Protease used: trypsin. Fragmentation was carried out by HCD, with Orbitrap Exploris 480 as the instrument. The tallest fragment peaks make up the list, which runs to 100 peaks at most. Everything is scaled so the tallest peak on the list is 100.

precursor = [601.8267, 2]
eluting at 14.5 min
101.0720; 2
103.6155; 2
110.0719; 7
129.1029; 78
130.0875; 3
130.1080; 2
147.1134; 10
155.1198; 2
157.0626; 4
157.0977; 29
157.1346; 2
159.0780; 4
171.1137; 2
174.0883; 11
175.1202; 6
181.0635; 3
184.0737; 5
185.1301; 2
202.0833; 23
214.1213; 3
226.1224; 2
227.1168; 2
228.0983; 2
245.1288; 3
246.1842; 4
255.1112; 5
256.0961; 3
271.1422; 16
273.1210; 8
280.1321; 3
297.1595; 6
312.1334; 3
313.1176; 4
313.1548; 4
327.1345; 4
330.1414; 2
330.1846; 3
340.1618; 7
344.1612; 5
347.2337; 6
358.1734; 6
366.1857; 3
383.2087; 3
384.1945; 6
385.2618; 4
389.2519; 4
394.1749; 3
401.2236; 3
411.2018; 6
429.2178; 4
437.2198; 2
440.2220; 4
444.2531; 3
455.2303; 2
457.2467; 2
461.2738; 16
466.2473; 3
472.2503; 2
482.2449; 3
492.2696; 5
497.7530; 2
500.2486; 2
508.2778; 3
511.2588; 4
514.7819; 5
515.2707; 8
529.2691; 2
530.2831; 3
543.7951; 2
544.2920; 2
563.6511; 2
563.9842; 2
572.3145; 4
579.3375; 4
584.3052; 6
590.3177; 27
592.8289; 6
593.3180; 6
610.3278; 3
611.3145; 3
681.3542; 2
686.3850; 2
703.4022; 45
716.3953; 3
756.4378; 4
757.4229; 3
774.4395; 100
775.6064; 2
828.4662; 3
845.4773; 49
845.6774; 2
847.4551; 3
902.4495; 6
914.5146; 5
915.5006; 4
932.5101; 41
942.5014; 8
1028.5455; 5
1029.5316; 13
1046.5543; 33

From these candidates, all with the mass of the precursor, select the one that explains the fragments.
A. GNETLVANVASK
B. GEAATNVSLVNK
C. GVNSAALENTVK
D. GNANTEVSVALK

Option C, GVNSAALENTVK.

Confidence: firm, 99%
Fragment ions: y7 at 774.4395 | a2 at 129.1029 | y8 at 845.4773 | y6 at 703.4022 | y9 at 932.5101 | y10 at 1046.5543 | b2 at 157.0977 | y5 at 590.3177 | internal NS at 202.0833 | y4 at 461.2738 | b3 at 271.1422 | y10-NH3 at 1029.5316 | internal NS-CO at 174.0883 | y1 at 147.1134 | y10-NH3²⁺ at 515.2707 | internal NSA at 273.1210 | b4-H2O at 340.1618 | b5-H2O at 411.2018 | b4 at 358.1734 | y3 at 347.2337 | p-NH3²⁺ at 593.3180 | internal NSAA at 344.1612 | internal NS-H2O at 184.0737 | y10-H2O at 1028.5455 | internal NSA-H2O at 255.1112 | internal SA at 159.0780 | y2 at 246.1842 | y1-NH3 at 130.0875 | internal VN at 214.1213 | a2 iso1 at 130.1080 | internal AL at 185.1301 | b6 at 500.2486 | a6 at 472.2503 | internal AL-CO at 157.1346